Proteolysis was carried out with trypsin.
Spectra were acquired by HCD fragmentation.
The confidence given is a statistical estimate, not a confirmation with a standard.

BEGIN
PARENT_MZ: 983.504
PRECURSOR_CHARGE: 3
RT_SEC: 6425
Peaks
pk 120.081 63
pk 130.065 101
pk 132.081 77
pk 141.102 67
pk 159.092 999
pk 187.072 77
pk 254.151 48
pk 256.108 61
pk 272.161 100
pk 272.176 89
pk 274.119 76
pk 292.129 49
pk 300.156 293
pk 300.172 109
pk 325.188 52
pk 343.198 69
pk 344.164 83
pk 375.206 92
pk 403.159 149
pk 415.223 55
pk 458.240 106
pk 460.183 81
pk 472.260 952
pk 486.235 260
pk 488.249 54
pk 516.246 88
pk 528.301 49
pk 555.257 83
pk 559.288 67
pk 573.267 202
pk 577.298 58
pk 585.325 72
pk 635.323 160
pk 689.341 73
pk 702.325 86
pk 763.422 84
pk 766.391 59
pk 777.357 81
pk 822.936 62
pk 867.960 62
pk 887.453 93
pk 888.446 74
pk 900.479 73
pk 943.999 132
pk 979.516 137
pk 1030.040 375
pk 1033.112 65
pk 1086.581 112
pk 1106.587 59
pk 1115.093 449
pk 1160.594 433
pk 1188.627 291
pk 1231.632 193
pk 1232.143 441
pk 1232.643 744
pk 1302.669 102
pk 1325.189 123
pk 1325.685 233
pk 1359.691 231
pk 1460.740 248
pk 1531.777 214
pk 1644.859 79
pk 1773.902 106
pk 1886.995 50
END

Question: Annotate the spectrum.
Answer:
* 375.206 = y3 +PMK
* 472.260 = y4 +P
* 635.323 = y5 +Y
* 763.422 = y6 +K
* 900.479 = y7 +H
* 1160.594 = y9 +PY
* 1231.632 = y10 +A
* 1302.669 = y11 +A
* 1359.691 = y12 +G
* 1460.740 = y13 +T
* 1531.777 = y14 +A
* 766.391 = y14(2+)
* 1644.859 = y15 +L
* 822.936 = y15(2+)
* 1773.902 = y16 +E
* 887.453 = y16(2+)
* 1886.995 = y17 +I
* 943.999 = y17(2+)
* 979.516 = y18(2+) +A
* 1030.040 = y19(2+) +T
* 1086.581 = y20(2+) +I
* 1115.093 = y21(2+) +G
* 1188.627 = y22(2+) +F
* 1232.143 = y23(2+) +S
* 1325.189 = y24(2+) +W
* 187.072 = b2 +AD
* 300.156 = b3 +I
* 486.235 = b4 +W
* 573.267 = b5 +S
* 777.357 = b7 +FG
* 1106.587 = y21-17(2+)
* 555.257 = b5-18
* 702.325 = b6-18
* 272.161 = a3
* 458.240 = a4
* 256.108 = int(WS-18)
* 272.176 = int(IW-28)
* 274.119 = int(WS)
* 292.129 = int(SFG)
* 300.172 = int(IW)
* 343.198 = int(GITA)
* 415.223 = int(TAIE)
* 689.341 = int(PYHKY)
* 120.081 = Imm-F
* 159.092 = Imm-W
* 1232.643 = y23(2+) M+1
* 1325.685 = y24(2+) M+1

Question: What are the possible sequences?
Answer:
1) ADIWSFGITAIELATGAAPYHKYPPMK | 0.99